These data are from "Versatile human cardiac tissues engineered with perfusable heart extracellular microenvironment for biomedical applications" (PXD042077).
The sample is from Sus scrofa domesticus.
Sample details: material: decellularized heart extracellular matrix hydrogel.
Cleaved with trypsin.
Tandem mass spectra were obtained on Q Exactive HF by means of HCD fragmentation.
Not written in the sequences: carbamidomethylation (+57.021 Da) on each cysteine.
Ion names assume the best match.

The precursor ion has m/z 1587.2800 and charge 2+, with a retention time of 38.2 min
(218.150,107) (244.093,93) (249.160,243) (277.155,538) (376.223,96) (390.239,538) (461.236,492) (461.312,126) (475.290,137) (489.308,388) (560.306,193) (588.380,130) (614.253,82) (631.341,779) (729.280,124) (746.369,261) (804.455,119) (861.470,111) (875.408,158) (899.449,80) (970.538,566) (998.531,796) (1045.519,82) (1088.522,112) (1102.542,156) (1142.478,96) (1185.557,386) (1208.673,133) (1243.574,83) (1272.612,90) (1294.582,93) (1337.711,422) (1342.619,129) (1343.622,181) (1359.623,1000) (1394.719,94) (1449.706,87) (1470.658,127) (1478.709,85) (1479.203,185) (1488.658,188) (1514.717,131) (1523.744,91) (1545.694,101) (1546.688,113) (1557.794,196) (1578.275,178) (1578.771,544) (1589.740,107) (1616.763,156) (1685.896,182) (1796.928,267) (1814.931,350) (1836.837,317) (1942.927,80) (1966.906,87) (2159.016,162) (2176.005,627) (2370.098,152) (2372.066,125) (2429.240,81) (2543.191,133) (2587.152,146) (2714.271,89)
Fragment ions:
218.15  y2
244.09  internal NE
249.16  a2
277.16  b2
390.24  b3
461.24  y4
461.31  a4
489.31  b4
560.31  y5
588.38  b5
631.34  y6
746.37  y7
804.46  b7
861.47  b8
875.41  y8
899.45  b16-NH3 2+
970.54  a9
998.53  b9
1045.52  y10
1088.52  y20 2+
1102.54  y11
1185.56  y22 2+
1208.67  b11
1337.71  b12
1359.62  y13
1394.72  b13
1470.66  y14-H2O
1478.71  b27 2+
1479.20  b27 2+ M+1
1488.66  y14
1557.79  b14
1578.28  parent-H2O 2+
1578.77  parent-NH3 2+
1616.76  y15
1685.90  b15
1796.93  b16-H2O
1814.93  b16
1836.84  y17
2159.02  y20-NH3
2176.01  y20
2370.10  y22
2543.19  b23
Peptide matches:
1) YLIVVTDGHPLEGYKEPCGGLEDAVNEAK (99%)
Modified residues: only the fixed ones; Chemical formula: C140H217N35O47S; Calculated mass: 3172.5387 Da; Matched intensity: 84%; Bonds covered: 21 of 28; Order not shown by the fragments: Y1-L2, T6-D7, P10-L11, P17-C18, G20-L21, N26-E27, A28-K29